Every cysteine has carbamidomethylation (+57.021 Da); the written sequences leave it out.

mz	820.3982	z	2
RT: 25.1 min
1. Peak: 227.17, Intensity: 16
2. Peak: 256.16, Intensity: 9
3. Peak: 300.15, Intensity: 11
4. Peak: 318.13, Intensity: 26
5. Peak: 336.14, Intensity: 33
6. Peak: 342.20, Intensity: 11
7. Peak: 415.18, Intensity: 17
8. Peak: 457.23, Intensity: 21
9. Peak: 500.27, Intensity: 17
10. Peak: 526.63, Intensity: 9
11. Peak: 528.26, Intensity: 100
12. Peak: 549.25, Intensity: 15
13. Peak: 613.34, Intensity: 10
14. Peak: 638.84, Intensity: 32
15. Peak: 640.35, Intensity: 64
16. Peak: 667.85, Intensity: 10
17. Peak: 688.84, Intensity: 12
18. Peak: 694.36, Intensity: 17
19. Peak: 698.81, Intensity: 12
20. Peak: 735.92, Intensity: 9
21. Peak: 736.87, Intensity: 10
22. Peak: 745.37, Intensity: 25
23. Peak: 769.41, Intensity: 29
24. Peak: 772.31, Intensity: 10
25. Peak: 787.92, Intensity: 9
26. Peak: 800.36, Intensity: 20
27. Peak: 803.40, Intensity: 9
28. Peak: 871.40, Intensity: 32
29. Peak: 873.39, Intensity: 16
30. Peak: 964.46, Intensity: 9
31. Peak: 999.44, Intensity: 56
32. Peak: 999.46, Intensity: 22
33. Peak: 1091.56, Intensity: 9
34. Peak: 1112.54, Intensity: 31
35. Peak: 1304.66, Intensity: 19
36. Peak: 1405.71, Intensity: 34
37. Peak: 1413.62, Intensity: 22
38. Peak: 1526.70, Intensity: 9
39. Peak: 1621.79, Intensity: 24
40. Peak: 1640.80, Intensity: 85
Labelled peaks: b5 at 528.26; y11 at 999.44; b15 at 1405.71; y3 at 336.14; y10 at 871.40; y12 at 1112.54; b7 at 769.41; y3-H2O at 318.13; b16-NH3++ at 745.37; y15 at 1413.62; b4 at 457.23; y9 at 800.36; b14 at 1304.66; a5 at 500.27; int(IDDA) at 415.18; b15-H2O++ at 694.36; b2 at 227.17; y6 at 549.25; y15-NH3++ at 698.81; b3 at 342.20; int(DAI) at 300.15; y16 at 1526.70; b11 at 1091.56
Best match: IIDDAIQAHGGGGVTTD
Confidence in the match: near certain
Theoretical neutral mass: 1638.7849 Da
Mass error: -1.9 ppm
Matched intensity: 62%
Species: Caulobacter vibrioides
Specificity: one end was not made by the enzyme

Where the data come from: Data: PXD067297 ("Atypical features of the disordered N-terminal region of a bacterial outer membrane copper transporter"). In terms of species, the sample is from Caulobacter vibrioides NA1000. Recorded for this sample: strain: NA1000; medium: PYE. Digest: trypsin. These spectra were measured on timsTOF Pro.